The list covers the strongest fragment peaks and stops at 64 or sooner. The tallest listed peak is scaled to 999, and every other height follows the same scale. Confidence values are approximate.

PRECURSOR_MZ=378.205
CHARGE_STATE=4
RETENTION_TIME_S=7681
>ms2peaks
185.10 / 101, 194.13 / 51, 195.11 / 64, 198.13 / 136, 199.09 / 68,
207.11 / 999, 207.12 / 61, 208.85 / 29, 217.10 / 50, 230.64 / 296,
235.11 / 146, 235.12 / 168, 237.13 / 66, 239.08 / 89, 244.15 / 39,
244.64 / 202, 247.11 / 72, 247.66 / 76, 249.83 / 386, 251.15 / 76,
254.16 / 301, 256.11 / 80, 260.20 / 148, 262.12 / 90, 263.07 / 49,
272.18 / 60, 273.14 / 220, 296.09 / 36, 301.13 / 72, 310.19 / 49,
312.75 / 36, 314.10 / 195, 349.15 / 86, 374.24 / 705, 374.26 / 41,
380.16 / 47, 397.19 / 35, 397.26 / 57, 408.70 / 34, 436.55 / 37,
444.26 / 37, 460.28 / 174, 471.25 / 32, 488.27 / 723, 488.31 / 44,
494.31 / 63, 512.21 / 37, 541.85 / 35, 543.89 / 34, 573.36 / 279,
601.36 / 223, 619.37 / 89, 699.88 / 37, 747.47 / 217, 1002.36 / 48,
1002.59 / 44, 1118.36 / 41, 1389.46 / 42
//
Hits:
* SFNWLDPRPHIK (confidence 99%)
Calculated mass: 1508.7888 Da
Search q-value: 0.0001
Neutral mass: 1508.791 Da
Residues the ladder does not order: S1-F2, W4-D6, P7-R8, I11-K12
Identified fragments: 260.20 [y2]; 397.26 [y3]; 494.31 [y4]; 247.66 [y4^2]; 747.47 [y6]; 374.24 [y6^2]; 249.83 [y6^3]; 235.11 [b2]; 349.15 [b3]; 217.10 [b2-H2O]; 207.11 [a2]; 488.27 [int(PRPH)]; 601.36 [int(PRPHI)]

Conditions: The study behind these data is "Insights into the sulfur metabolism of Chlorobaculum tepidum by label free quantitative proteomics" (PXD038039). The sample was obtained from Chlorobaculum tepidum TLS. The sample: material: whole cell lysate; time: 20 hours post incubation. Proteolysis: trypsin. Fragmentation used: HCD.